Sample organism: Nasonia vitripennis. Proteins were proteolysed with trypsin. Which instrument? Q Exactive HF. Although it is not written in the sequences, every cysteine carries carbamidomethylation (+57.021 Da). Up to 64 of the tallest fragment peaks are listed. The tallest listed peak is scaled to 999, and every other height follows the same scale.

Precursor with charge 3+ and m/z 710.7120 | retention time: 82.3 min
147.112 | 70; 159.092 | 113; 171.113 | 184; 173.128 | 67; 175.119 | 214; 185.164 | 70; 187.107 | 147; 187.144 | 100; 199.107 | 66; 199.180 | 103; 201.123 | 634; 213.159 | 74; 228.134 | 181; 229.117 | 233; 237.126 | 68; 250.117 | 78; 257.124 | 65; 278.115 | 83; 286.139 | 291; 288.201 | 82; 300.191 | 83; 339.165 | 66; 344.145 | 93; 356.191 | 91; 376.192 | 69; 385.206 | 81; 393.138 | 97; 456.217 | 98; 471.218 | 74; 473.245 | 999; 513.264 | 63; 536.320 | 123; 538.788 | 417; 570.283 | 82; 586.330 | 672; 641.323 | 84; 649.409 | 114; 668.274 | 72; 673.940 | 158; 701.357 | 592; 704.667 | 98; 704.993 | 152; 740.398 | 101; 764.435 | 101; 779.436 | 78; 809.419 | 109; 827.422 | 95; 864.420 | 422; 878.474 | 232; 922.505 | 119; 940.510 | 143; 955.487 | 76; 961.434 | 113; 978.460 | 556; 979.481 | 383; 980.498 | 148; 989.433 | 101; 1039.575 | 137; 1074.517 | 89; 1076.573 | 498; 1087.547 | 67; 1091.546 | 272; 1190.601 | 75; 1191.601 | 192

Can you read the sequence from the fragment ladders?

Neutral precursor mass: 2129.114 Da, from m/z 710.7120 at charge 3+.

y ladder, read from the C-terminal end, beginning with water plus a proton (19.018):
y1 175.119: +156.101 = R
y3 376.192: +201.073 = tentatively N + S, order unknown
y4 473.245: +97.053 = P
y5 586.330: +113.085 = L/I
y6 701.357: +115.027 = D
y7 864.420: +163.063 = Y
y8 978.460: +114.040 = N
y9 1091.546: +113.086 = L/I
y10 1190.601: +99.055 = V
Remainder from the last y ion to MH+: 939.52 = residues left unassigned

The b series goes from the N-terminus, and its starting value is a proton (1.007):
b2 171.113: +170.106 = tentatively A + V, or G + L/I, order unknown
b3 286.139: +115.026 = D
b4 385.206: +99.067 = V
b5 513.264: +128.058 = Q
b6 641.323: +128.059 = Q
b7 740.398: +99.075 = V
b8 827.422: +87.024 = S
b9 940.510: +113.088 = L/I
b10 1039.575: +99.065 = V

What the steps support is <170.106>DVQQVSLVLNYDLP<201.073>R; they leave the rest open. Leu and Ile weigh the same, so both are written L.

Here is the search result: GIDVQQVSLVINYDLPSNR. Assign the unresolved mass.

The gap of 170.106 is GI, calculated 170.106.
The gap of 201.073 is SN, calculated 201.075.
The peptide's calculated mass is 2129.112 Da.

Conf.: 0.99
What each peak is: y1 at 175.119; y3 at 376.192; y4 at 473.245; y4^2 at 237.126; y5 at 586.330; y6 at 701.357; y7 at 864.420; y8 at 978.460; y9 at 1091.546; y10 at 1190.601; y17^2 at 980.498; b2 at 171.113; b3 at 286.139; b4 at 385.206; b5 at 513.264; b6 at 641.323; b7 at 740.398; b8 at 827.422; b9 at 940.510; b10 at 1039.575; y4-17 at 456.217; y8-17 at 961.434; y9-17 at 1074.517; b9-18 at 922.505; int SL-28 at 173.128; int LV-28 at 185.164; int VS at 187.107; int SL at 201.123; int LV at 213.159; int VQ at 228.134; int NY-28 at 250.117; int QQ at 257.124; int NY at 278.115; int VSL at 300.191; int VQQ at 356.191; int NYD at 393.138; int DVQQ at 471.218
Another precursor seems to contribute: DLDPTNDLTFLR, charge 2, m/z 710.36; its peaks: b2 at 229.117; y2 at 288.201; b3 at 344.145; y4 at 536.320; y7 at 878.474; y9 at 1076.573; y10 at 1191.601